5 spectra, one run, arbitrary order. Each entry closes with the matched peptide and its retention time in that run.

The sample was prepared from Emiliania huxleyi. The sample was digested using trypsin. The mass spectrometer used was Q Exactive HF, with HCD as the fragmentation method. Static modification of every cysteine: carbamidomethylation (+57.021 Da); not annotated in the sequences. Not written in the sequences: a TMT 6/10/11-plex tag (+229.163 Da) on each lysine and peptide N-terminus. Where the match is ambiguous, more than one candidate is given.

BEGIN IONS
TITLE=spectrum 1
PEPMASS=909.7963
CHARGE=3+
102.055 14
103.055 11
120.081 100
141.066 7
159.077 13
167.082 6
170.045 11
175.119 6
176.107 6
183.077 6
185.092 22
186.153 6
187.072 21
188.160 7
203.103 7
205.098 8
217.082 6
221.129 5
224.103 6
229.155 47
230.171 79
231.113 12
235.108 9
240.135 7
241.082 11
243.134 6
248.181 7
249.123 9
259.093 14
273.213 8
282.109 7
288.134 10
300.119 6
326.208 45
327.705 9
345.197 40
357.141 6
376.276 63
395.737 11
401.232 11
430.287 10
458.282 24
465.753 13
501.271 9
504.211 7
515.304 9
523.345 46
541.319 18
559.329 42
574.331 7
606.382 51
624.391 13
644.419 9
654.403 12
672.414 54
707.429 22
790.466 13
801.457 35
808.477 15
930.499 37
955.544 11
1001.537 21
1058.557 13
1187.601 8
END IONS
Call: DITLEEAGEFGTTDFTM(ox)TFK
Assignment confidence: probable, 90%
Fragment matches: immonium E at 102.055, immonium F at 120.081, internal GT-H2O at 141.066, internal GT at 159.077, internal TT-H2O at 185.092, internal GE at 187.072, internal TT at 203.103, internal FG at 205.098, internal TD at 217.082, internal FT-CO at 221.129, cleaved tag at 230.171, internal FT-H2O at 231.113, internal EE-H2O at 241.082, internal LE at 243.134, internal FT at 249.123, internal EE at 259.093, b1 at 345.197, y1 at 376.276, a2 at 430.287, b2 at 458.282, y6-H2O 2+ at 501.271, y2 at 523.345, b3-H2O at 541.319, b3 at 559.329, y3-H2O at 606.382, y3 at 624.391, a4 at 644.419, b4-H2O at 654.403, b4 at 672.414, y4-CH4SO at 707.429, b5 at 801.457, y5-CH4SO at 808.477, b6 at 930.499, y6-CH4SO at 955.544, b7 at 1001.537, b8 at 1058.557, b9 at 1187.601
tR = 201.3 min

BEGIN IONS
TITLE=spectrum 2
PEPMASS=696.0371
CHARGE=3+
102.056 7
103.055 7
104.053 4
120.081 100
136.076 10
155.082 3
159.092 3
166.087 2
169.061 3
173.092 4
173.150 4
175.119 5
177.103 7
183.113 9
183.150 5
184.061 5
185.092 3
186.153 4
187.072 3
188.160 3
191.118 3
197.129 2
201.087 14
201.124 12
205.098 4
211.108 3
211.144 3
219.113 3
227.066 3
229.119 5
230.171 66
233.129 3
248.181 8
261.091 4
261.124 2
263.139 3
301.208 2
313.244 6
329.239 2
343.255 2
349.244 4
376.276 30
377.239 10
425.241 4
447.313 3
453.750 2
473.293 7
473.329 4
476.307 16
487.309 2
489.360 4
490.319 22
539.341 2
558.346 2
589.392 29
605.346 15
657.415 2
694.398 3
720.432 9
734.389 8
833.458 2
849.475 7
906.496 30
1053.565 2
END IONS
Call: FVLMEGFAEVEDNK
Assignment confidence: confident, 99%
Fragment matches: immonium E at 102.056, immonium M at 104.053, immonium F at 120.081, internal EG-H2O at 169.061, internal AE-CO at 173.092, internal GF-CO at 177.103, internal EG at 187.072, internal FA-CO at 191.118, internal AE at 201.087, internal EV-CO at 201.124, internal GF at 205.098, internal EV-H2O at 211.108, internal FA at 219.113, internal EV at 229.119, cleaved tag at 230.171, internal ME at 261.091, a1 at 349.244, y1 at 376.276, b1 at 377.239, y2-NH3 at 473.293, b2 at 476.307, y2 at 490.319, b3 at 589.392, y3 at 605.346, b4 at 720.432, y4 at 734.389, y5 at 833.458, b5 at 849.475, b6 at 906.496, b7 at 1053.565
tR = 221.9 min

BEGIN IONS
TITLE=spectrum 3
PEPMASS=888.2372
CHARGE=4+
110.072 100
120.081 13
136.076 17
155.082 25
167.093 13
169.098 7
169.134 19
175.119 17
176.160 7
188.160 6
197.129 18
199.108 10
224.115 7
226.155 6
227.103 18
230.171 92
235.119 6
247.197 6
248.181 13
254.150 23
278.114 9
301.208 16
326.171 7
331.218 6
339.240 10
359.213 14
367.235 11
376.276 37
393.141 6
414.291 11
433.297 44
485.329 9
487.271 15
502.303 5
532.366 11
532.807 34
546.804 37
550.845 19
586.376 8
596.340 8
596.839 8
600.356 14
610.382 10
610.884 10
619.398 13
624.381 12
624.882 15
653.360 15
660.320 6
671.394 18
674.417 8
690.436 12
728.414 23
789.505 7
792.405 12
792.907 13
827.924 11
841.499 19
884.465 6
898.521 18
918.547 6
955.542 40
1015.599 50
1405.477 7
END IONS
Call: EQLAGLGGHVNYDAIPGVIYTHPEVASVGK
Assignment confidence: confident, 99%
Fragment matches: immonium H at 110.072, immonium Y at 136.076, internal PG at 155.082, internal PE-CO at 199.108, internal PE at 227.103, cleaved tag at 230.171, internal HP at 235.119, internal PGV at 254.150, internal NY at 278.114, internal PEV at 326.171, a1 at 331.218, b1 at 359.213, internal IPGV at 367.235, y1 at 376.276, internal NYD at 393.141, y2 at 433.297, b2 at 487.271, y3 at 532.366, b9 2+ at 546.804, b10 2+ at 596.340, b10 2+ isotope at 596.839, b3 at 600.356, y4 at 619.398, b11 2+ at 653.360, b4 at 671.394, y5 at 690.436, b5 at 728.414, y6 at 789.505, b13 2+ at 792.405, b13 2+ isotope at 792.907, b14 2+ at 827.924, b6 at 841.499, b15 2+ at 884.465, b7 at 898.521, y7 at 918.547, b8 at 955.542, y8 at 1015.599
tR = 186.7 min

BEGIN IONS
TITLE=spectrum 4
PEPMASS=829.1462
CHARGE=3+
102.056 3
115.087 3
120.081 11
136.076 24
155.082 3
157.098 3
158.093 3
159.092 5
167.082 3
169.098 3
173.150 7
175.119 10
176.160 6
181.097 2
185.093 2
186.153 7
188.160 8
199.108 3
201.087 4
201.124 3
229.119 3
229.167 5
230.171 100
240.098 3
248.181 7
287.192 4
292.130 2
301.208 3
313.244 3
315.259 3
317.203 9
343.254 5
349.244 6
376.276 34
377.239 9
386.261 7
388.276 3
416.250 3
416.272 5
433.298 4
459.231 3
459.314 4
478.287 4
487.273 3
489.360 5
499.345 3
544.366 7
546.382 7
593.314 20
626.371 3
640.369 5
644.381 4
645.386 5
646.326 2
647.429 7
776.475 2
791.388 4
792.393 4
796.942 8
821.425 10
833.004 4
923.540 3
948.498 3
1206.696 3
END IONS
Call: FTDLDTKPSVFETGIK
Assignment confidence: confident, 99%
Fragment matches: immonium E at 102.056, immonium F at 120.081, cleaved tag at 230.171, a1 at 349.244, y1 at 376.276, b1 at 377.239, b2 at 478.287, y2 at 489.360, y3 at 546.382, b3 at 593.314, b7 2+ at 640.369, y4 at 647.429, y5 at 776.475, b5 at 821.425, y11 2+ at 833.004, y6 at 923.540, y9 at 1206.696
tR = 187.2 min

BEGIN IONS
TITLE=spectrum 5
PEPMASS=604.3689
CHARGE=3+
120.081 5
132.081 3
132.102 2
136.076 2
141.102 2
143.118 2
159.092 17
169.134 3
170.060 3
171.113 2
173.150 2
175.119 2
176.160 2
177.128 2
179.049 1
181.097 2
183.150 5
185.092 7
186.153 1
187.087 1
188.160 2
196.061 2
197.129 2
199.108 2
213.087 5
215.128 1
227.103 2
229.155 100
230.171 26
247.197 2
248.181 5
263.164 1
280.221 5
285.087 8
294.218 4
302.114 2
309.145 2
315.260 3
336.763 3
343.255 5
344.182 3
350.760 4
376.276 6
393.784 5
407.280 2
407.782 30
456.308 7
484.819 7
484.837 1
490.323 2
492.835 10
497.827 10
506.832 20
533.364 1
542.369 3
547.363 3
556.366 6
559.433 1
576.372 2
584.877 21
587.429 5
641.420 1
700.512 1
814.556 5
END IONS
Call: KLNPTVGLWDPL
Assignment confidence: confident, 99%
Fragment matches: y1 at 132.102, internal GL-CO at 143.118, immonium W at 159.092, internal GL at 171.113, internal PT-H2O at 181.097, internal DP-CO at 185.092, internal PT at 199.108, internal DP at 213.087, y2 at 229.155, cleaved tag at 230.171, b1 2+ at 294.218, internal WD at 302.114, y3 at 344.182, b2 2+ at 350.760, b3 2+ at 407.782, b4 2+ at 456.308, b5-H2O 2+ at 497.827, b5 2+ at 506.832, b6-H2O 2+ at 547.363, b6 2+ at 556.366, a1 at 559.433, b7 2+ at 584.877, b1 at 587.429, b8 2+ at 641.420, b2 at 700.512, b3 at 814.556
tR = 212.2 min